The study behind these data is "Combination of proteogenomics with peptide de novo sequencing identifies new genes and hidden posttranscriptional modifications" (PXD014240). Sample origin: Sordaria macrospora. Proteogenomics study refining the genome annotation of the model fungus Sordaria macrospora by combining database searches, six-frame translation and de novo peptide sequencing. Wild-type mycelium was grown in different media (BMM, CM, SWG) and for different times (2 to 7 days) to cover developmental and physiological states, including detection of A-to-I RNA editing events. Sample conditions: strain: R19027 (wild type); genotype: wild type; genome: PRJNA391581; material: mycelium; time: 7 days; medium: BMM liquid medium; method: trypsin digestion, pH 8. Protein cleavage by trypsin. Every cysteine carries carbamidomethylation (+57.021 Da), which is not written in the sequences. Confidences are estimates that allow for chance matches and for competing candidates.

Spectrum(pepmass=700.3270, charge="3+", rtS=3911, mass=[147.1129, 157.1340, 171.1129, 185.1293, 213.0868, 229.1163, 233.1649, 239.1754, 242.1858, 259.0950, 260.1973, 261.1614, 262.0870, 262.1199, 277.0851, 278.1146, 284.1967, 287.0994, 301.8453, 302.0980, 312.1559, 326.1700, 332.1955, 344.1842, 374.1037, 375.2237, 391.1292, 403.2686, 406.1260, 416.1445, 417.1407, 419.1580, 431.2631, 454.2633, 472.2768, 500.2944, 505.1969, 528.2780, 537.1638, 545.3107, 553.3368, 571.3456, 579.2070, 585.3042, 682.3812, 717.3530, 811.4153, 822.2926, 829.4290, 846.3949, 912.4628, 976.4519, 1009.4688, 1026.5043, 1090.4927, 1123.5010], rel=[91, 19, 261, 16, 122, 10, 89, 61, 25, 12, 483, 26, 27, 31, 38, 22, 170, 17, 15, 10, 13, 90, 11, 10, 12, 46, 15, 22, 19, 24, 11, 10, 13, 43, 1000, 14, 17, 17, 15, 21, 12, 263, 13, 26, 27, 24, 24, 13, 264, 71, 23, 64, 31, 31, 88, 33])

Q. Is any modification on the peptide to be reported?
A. Yes, this peptide has oxidation on M11.

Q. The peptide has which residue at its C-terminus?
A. K (lysine).

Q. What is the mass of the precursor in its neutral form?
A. From (m/z − 1.00728) × 3 we get 2097.959 Da.

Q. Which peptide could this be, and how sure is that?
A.
1. VALFNGDEYNM[+15.9949]EEVPDLK (0.99)

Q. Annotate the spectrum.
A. 147.1129 (y1) | 157.1340 (internal-AL-CO) | 171.1129 (b2) | 185.1293 (internal-AL) | 213.0868 (internal-PD) | 229.1163 (internal-EV) | 233.1649 (internal-LF-CO) | 242.1858 (y2-H2O) | 260.1973 (y2) | 261.1614 (internal-LF) | 262.0870 (internal-NM[+15.9949]) | 262.1199 (internal-FN) | 277.0851 (internal-M[+15.9949]E) | 278.1146 (internal-YN) | 284.1967 (b3) | 287.0994 (internal-NGD) | 302.0980 (internal-GDE) | 312.1559 (internal-VPD) | 326.1700 (internal-EVP) | 332.1955 (internal-ALF) | 375.2237 (y3) | 391.1292 (internal-NM[+15.9949]E) | 403.2686 (a4) | 406.1260 (internal-M[+15.9949]EE) | 416.1445 (internal-NGDE) | 431.2631 (b4) | 454.2633 (y4-H2O) | 472.2768 (y4) | 505.1969 (internal-M[+15.9949]EEV) | 528.2780 (b5-NH3) | 545.3107 (b5) | 553.3368 (y5-H2O) | 571.3456 (y5) | 585.3042 (b6-NH3) | 682.3812 (y6-H2O) | 717.3530 (b7) | 811.4153 (y7-H2O) | 829.4290 (y7) | 846.3949 (b8) | 912.4628 (y8-CH4SO) | 976.4519 (y8) | 1009.4688 (b9) | 1026.5043 (y9-CH4SO) | 1090.4927 (y9) | 1123.5010 (b10)

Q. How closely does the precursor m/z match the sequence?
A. The theoretical m/z is 700.3261, which gives an error of +1.3 ppm.

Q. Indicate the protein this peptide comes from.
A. tyrosinase (SMACR_01459, A0A8S8ZTB1), residues 685 to 702.